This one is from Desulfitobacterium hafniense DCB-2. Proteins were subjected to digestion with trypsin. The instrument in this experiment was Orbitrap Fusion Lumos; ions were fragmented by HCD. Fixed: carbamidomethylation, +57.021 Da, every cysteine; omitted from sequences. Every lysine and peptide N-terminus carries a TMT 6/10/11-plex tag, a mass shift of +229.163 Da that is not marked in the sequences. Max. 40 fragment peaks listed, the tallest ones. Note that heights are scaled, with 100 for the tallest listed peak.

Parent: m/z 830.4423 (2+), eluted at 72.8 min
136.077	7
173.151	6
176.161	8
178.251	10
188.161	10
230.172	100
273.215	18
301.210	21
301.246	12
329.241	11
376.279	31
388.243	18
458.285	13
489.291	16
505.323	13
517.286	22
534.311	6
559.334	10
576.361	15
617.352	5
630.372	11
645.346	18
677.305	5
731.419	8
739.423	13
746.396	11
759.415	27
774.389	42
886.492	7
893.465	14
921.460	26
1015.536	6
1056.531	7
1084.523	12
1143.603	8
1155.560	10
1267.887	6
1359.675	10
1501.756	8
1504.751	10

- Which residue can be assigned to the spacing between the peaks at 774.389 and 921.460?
  The separation is 147.071, consistent with phenylalanine (F) at residue mass 147.068.

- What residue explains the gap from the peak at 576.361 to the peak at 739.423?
  The interval measures 163.062 and matches tyrosine (Y), residue mass 163.063.

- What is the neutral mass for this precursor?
  1658.870 Da, found by subtracting 1.00728 from the m/z and multiplying the difference by 2.

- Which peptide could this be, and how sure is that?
  1. ASEQEFYAEK - secure, 99%

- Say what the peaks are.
  230.17  intact tag
774.39  b5
376.28  y1
921.46  b6
517.29  b3
301.21  b1
388.24  b2
273.22  a1
645.35  b4
489.29  a3
576.36  y3
893.47  a6
505.32  y2
739.42  y4
1084.52  b7
746.40  a5
1359.68  y9
1155.56  b8
559.33  y3-NH3
1143.60  y7
136.08  imm(Y)
1056.53  a7
886.49  y5
1015.54  y6
617.35  a4

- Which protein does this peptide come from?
  Uncharacterized protein (Dhaf_1141, B8FZX6), residues 20 to 29.

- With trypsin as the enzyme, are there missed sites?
  Count: 0.